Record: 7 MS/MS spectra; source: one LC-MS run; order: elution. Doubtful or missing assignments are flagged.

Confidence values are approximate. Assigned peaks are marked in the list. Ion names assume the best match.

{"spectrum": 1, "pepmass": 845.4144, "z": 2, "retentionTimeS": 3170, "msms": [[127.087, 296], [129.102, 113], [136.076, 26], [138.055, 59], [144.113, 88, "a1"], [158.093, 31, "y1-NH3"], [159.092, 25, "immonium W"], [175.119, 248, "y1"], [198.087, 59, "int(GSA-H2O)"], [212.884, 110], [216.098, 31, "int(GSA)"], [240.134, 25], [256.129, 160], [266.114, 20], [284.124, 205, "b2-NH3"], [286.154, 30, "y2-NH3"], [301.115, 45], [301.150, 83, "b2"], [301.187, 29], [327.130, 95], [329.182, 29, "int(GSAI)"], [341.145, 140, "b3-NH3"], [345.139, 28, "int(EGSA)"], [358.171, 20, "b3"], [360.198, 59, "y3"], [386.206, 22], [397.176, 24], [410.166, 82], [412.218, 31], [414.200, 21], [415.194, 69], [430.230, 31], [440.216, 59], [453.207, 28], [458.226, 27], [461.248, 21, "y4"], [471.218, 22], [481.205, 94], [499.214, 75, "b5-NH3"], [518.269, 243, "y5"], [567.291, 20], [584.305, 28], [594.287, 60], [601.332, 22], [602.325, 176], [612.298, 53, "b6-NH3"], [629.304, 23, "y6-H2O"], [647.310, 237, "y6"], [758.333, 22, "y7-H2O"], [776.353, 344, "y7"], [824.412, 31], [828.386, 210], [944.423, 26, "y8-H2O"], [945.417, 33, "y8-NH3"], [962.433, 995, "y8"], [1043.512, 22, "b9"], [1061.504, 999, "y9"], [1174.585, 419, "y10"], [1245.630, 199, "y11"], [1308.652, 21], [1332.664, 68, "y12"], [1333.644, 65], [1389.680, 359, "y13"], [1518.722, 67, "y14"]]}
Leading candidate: K(carb)EGSAIVWEEGTGQR (0.75); alternatively (carb)-KEGSAIVWEEGTGQR (0.15)
The peaks do not settle the modification site.

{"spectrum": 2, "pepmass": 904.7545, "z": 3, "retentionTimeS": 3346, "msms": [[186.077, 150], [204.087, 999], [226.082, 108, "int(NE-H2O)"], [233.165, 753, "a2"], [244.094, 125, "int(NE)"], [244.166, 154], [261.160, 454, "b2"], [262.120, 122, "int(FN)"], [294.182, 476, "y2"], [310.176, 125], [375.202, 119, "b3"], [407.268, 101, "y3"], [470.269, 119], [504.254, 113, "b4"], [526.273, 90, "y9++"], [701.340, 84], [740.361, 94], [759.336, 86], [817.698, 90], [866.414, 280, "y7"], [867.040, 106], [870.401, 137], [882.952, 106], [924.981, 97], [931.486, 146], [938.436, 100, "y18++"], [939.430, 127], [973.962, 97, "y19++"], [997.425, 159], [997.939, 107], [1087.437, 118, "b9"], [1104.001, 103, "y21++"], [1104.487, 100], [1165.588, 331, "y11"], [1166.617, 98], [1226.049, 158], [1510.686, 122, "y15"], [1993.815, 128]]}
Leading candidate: IFNEMEAHDLGC(cam)GAGGGKNSEEIFK picked at isotope +2 (0.90)
Backbone bonds with an ion: 12 of 24

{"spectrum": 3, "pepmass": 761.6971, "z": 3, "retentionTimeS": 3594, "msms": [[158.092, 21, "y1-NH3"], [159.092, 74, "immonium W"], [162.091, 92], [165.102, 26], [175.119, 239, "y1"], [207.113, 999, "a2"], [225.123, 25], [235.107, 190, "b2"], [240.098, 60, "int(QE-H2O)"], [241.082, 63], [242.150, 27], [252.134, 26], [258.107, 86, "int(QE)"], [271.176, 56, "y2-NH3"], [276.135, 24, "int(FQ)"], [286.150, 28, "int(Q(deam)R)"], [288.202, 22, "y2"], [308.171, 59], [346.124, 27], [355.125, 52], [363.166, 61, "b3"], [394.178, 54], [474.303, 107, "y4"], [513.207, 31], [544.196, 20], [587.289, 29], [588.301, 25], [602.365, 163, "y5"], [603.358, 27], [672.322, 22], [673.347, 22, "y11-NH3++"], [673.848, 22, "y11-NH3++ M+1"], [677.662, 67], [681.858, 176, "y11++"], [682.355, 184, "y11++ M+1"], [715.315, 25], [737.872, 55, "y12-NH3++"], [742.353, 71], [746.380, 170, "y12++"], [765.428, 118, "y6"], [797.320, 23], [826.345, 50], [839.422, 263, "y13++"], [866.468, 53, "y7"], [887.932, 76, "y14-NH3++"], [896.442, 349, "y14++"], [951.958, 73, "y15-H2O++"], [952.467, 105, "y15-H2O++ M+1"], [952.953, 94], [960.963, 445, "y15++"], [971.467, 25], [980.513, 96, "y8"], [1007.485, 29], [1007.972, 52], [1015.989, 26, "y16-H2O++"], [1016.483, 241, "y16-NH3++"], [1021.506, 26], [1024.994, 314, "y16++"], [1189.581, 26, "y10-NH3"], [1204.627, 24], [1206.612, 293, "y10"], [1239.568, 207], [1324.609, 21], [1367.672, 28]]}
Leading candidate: SFQENWQ(deam)RPENTYQSVIR (0.90)
Mass error: -0.9 ppm
Backbone bonds with an ion: 14 of 17

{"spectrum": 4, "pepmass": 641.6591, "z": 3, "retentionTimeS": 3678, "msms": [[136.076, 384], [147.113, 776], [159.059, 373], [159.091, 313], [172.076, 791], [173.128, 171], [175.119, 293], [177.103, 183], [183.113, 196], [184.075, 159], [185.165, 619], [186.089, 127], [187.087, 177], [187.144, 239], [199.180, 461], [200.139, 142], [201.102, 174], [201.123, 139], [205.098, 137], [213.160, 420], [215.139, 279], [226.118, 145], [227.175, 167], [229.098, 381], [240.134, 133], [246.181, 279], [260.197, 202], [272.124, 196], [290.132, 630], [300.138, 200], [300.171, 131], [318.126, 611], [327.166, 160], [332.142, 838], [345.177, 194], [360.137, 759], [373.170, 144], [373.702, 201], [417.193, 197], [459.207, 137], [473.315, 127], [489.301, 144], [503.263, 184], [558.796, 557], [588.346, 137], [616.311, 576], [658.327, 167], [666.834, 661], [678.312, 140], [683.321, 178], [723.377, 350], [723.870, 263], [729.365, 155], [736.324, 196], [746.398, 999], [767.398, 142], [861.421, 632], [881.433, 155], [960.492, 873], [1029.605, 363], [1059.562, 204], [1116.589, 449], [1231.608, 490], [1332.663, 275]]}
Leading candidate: not identified

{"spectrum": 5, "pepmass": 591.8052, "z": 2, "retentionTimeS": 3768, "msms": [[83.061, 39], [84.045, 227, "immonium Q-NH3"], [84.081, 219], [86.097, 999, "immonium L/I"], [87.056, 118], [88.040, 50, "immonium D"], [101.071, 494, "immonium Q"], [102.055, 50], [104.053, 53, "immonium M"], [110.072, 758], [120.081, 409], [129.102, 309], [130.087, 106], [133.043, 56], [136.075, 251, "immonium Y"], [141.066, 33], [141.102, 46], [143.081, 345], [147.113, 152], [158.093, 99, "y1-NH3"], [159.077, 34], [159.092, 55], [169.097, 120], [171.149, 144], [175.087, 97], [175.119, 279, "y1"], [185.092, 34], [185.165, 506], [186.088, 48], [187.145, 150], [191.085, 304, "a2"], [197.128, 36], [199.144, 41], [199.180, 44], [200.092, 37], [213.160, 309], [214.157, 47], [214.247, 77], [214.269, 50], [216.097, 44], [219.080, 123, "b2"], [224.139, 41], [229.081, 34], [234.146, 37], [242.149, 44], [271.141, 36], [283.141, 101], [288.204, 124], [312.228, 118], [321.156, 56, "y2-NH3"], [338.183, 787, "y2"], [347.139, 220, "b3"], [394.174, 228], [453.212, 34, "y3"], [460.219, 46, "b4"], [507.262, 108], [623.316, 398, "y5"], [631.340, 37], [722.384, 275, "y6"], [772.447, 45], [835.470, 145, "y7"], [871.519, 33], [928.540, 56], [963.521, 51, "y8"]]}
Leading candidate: SMQLVGIDYR picked at isotope +1 (0.99)
Backbone bonds with an ion: 7 of 9

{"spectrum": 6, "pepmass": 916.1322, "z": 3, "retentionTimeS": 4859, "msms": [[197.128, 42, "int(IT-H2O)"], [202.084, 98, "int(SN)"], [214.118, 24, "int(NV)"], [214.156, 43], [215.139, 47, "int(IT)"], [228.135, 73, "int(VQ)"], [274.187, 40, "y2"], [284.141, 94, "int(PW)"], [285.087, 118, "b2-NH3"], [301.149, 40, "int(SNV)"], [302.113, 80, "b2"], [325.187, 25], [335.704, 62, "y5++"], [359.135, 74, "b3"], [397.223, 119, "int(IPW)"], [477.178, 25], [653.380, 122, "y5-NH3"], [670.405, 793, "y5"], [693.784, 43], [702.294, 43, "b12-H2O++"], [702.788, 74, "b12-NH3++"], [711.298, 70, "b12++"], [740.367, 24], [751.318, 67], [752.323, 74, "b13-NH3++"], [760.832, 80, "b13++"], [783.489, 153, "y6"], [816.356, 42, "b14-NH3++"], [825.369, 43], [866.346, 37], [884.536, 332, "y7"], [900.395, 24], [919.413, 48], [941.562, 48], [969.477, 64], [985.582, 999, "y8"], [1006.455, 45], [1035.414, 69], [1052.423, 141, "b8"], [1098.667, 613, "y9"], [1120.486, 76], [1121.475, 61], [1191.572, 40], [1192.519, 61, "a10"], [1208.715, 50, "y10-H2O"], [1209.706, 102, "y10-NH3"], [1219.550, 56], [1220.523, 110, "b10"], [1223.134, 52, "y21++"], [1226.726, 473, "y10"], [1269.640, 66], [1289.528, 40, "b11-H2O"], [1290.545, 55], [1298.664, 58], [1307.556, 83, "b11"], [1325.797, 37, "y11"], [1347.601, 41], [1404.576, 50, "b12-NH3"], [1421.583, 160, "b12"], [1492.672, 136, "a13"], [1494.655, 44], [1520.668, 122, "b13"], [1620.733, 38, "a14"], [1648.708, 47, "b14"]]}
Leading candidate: WN(deam)GYC(cam)VRDPASNVQITTIPWIVR (0.95)
Mass error: +1.8 ppm
Backbone bonds with an ion: 13 of 22

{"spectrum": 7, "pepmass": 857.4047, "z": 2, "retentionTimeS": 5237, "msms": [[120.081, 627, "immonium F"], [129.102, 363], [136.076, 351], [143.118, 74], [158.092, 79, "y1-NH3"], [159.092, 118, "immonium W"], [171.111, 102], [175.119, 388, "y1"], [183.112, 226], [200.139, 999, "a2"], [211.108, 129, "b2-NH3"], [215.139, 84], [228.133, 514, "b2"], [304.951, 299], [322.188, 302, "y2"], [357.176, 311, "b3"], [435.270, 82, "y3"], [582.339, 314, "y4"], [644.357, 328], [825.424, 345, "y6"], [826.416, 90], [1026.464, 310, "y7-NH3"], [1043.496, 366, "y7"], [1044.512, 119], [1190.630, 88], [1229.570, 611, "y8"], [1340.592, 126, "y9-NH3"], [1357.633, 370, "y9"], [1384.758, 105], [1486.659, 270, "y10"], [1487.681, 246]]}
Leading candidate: NLEQWW(diox)NEFIFR (0.90)
Mass error: +0.1 ppm
Backbone bonds with an ion: 9 of 11

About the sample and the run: Organism: Dreissena polymorpha. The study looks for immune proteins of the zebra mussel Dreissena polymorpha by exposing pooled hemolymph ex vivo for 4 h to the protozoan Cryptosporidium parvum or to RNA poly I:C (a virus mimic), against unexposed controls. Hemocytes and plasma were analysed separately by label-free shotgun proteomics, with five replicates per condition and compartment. Digestion of the proteins employed trypsin. These spectra were measured on Q Exactive HF.